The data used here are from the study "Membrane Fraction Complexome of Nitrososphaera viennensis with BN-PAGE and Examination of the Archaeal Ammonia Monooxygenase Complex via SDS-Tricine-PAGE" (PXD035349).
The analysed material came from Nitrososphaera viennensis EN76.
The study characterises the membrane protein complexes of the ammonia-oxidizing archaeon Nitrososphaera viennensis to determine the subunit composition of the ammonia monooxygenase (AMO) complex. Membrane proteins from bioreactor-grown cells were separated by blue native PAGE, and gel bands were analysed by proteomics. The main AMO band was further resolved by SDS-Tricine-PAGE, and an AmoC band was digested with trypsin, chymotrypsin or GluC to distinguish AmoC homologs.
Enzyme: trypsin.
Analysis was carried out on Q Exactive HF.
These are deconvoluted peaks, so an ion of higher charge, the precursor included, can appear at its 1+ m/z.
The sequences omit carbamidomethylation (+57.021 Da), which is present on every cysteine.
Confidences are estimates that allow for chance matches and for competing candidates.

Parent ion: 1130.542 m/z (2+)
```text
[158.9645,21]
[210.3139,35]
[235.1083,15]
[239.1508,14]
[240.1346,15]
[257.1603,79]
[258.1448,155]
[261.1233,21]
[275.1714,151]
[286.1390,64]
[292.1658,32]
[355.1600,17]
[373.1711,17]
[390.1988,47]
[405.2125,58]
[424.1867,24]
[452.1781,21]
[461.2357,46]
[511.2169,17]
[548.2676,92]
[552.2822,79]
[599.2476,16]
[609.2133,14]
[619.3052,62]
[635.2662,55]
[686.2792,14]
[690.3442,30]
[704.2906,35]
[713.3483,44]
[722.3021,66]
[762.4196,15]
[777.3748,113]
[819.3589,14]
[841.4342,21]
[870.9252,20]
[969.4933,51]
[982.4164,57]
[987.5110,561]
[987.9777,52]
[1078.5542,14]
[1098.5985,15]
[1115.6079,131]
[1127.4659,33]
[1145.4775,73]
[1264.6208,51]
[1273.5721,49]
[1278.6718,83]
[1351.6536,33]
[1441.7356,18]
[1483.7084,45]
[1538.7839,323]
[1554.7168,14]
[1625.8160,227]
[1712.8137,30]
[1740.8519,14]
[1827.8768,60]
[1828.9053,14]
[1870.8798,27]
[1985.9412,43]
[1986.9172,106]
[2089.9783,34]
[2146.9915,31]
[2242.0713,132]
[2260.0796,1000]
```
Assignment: LGDFSDSPYYKPISAASADQK (secure)
Elemental formula: C101H150N24O35; Calculated monoisotopic mass: 2259.0695 Da; Matched intensity: 85%; Cleavages seen: 18 of 20; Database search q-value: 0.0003; Measured neutral mass: 2259.069 Da; Residues the ladder does not order: P12-I13, Q20-K21
Explained peaks: y2 (275.1714), y3 (390.1988), y4 (461.2357), y5 (548.2676), y6 (619.3052), y7 (690.3442), y8 (777.3748), y10 (987.5110), y11 (1115.6079), y12 (1278.6718), y13 (1441.7356), y14 (1538.7839), y15 (1625.8160), y16 (1740.8519), y16++ (870.9252), y17 (1827.8768), y18++ (987.9777), y19 (2089.9783), y20 (2146.9915), b3 (286.1390), b6 (635.2662), b7 (722.3021), b8 (819.3589), b9 (982.4164), b10 (1145.4775), b11 (1273.5721), b13 (1483.7084), b16 (1712.8137), b18 (1870.8798), y2-H2O (257.1603), y3-NH3 (373.1711), y10-H2O (969.4933), b7-H2O (704.2906), b10-H2O (1127.4659), a3 (258.1448), p (2260.0796), int. FS (235.1083), int. PY (261.1233), int. YK (292.1658), int. PYY (424.1867), int. SPYY (511.2169), int. PYYK (552.2822), int. PYYKPI (762.4196)